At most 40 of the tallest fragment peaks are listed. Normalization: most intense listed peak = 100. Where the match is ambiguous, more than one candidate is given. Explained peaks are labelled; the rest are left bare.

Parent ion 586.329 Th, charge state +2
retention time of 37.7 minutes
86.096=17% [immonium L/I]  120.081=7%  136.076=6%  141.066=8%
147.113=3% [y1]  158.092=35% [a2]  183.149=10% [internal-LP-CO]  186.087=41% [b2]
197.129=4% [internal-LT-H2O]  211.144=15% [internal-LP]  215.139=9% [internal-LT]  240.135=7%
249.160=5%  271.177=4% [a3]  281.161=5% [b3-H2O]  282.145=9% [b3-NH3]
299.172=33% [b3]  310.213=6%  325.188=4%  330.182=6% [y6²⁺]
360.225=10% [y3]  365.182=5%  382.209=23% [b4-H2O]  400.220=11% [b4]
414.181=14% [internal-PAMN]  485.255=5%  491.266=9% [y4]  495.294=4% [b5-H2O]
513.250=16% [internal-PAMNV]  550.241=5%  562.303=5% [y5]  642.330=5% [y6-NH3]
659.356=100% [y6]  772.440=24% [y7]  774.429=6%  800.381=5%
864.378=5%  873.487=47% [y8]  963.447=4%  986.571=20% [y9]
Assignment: NALTLPAMNVK, confident, 99%
Bonds covered: 8 of 10
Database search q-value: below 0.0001
Source protein: Fructanase (fruA, C8KIP0)
Species: Prevotella intermedia
Precursor neutral mass: 1170.643 Da

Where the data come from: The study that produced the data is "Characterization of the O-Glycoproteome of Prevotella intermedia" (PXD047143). The sample was sourced from Prevotella intermedia ATCC 25611 = DSM 20706. Conditions of this sample: strain: ATCC 25611. Protease used: trypsin. Mass spectrometer used: Orbitrap Fusion Lumos.